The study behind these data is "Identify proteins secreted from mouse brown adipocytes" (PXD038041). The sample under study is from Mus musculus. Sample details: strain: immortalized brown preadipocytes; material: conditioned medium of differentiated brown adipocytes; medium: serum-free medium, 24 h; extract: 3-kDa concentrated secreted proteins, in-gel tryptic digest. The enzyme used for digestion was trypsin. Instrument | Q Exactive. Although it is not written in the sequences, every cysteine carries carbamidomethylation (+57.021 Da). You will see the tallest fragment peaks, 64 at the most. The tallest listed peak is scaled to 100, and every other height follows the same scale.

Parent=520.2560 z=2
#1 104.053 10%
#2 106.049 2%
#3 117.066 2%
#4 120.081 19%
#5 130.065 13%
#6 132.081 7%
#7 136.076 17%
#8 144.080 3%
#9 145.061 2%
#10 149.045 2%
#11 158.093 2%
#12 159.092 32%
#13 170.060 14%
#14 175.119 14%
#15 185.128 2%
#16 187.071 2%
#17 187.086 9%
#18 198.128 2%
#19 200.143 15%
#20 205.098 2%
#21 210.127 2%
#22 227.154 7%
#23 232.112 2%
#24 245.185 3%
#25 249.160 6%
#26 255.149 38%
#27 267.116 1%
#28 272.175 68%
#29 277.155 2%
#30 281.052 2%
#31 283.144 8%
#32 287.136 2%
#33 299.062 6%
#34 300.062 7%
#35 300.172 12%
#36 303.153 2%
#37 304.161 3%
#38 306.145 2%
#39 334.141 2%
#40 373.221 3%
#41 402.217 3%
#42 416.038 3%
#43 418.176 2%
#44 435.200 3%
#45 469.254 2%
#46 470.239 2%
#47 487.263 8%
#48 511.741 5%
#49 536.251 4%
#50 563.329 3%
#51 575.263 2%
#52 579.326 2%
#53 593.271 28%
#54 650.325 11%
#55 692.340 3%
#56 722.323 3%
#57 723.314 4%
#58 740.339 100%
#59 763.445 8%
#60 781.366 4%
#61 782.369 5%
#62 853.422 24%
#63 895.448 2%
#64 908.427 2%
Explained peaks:
- 740.339: y6
- 272.175: a2
- 159.092: imm W
- 593.271: y5
- 853.422: y7
- 120.081: imm F
- 175.119: y1
- 300.172: b2
- 104.053: imm M
- 511.741: p-NH3++
- 536.251: y4
- 723.314: y6-NH3
- 435.200: y3
- 722.323: y6-H2O
- 304.161: y2
- 205.098: internal-FG
- 287.136: y2-NH3
- 306.145: internal-FGT
- 418.176: y3-NH3
- 575.263: y5-H2O
- 158.093: y1-NH3
Rank 1: WLFGTMER
Confidence: almost certain
Competing matches: none
Theoretical neutral mass: 1038.4957 Da
Precursor mass error: +1.7 ppm
Bond coverage: 7 of 7
Source protein: Choline/ethanolamine kinase (Chkb, O55229)
Position in protein: 187-194
Taxon: Mus musculus
Neutral mass: 1038.497 Da